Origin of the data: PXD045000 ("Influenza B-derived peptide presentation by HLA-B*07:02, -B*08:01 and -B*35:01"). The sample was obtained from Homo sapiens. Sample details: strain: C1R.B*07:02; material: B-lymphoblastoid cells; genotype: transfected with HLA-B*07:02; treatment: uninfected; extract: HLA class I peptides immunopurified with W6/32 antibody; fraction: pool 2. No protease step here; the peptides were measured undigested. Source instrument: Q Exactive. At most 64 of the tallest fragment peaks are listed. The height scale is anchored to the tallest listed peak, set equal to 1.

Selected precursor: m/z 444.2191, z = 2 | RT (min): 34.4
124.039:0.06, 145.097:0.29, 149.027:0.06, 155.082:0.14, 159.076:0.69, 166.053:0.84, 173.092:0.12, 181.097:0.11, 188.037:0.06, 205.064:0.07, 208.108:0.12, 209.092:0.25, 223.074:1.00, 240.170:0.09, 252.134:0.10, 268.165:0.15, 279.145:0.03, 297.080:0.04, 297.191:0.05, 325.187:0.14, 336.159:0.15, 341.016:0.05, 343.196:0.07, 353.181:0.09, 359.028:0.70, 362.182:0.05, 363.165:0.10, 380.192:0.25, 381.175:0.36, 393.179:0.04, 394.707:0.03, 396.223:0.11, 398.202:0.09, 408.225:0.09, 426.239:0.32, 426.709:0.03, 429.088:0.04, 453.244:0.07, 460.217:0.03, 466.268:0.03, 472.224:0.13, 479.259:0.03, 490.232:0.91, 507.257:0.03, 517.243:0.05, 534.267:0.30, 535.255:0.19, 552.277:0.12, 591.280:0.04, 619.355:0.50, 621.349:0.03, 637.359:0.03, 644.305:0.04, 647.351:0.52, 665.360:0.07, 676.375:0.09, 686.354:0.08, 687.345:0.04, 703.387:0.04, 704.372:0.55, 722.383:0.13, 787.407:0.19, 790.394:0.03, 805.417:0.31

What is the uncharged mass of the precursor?
886.424 Da, the result of (m/z minus 1.00728) times 2.

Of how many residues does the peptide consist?
Residue count: 9.

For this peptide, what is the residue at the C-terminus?
Methionine, i.e. M.

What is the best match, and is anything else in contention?
  QPATPGLGM(ox) - 0.99

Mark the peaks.
145.097 is internal AT-CO, 155.082 is internal PG, 159.076 is y2-CH4SO, 166.053 is y1, 173.092 is internal AT, 205.064 is y2-H2O, 208.108 is b2-H2O, 209.092 is b2-NH3, 223.074 is y2, 268.165 is internal PGL, 279.145 is b3-H2O, 325.187 is internal PGLG, 336.159 is y3, 380.192 is b4-H2O, 381.175 is b4-NH3, 393.179 is y4, 398.202 is b4, 490.232 is y5, 534.267 is b6-H2O, 535.255 is b6-NH3, 552.277 is b6, 591.280 is y6, 644.305 is y7-H2O, 647.351 is b7-H2O, 665.360 is b7, 704.372 is b8-H2O, 722.383 is b8

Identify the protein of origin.
Transmembrane emp24 domain-containing protein 9 (TMED9, Q9BVK6), residues 77 to 85.

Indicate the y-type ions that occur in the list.
y1, y2, y3, y4, y5 and y6.